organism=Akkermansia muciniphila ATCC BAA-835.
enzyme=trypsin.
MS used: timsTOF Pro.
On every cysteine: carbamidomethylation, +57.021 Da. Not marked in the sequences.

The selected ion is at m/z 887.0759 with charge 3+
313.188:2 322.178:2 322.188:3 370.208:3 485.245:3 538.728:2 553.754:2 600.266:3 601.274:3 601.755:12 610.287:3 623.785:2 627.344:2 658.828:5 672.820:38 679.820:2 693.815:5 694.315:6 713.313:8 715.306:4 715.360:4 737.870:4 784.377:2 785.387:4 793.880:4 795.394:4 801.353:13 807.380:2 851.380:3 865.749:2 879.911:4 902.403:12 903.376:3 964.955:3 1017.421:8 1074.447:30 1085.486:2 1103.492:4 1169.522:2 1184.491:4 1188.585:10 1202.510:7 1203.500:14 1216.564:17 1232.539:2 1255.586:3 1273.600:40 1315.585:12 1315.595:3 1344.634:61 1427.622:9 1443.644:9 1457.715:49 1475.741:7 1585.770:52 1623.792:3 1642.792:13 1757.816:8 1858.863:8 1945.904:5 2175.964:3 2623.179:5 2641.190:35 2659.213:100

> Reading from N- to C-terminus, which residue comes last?
Arginine (R).

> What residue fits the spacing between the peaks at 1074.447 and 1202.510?
Peak-to-peak difference 128.063; matches glutamine (Q), residue mass 128.059.

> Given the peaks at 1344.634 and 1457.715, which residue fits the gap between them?
The observed gap, 113.081, agrees with the residue mass of leucine or isoleucine (L/I), 113.084.

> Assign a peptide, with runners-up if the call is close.
VVAQHNYM[Oxidation]SGLGALQGDTSNDYFR (near certain, 99%)

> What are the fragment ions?
mz,ion
2659.213,parent
1344.634,b13
1585.770,b15
1457.715,b14
1273.600,b12
672.820,b13^2+
1074.447,y9
1216.564,b11
1642.792,b16
801.353,y6
601.755,y10^2+
902.403,y7
1188.585,a11
1443.644,y13
1017.421,y8
1858.863,b18
713.313,y13-18^2+
1757.816,b17
1202.510,y10
694.315,y12^2+ iso1
1945.904,b19
693.815,y12^2+
1103.492,b10
1184.491,y10-18
370.208,int. GALQ
322.188,y2
1255.586,b12-18
485.245,y3
964.955,b19-17^2+
600.266,y4
1315.595,y11
807.380,y15^2+
784.377,b15-18^2+
1085.486,b10-18
865.749,parent-64^3+
313.188,int. ALQ
1169.522,b22^2+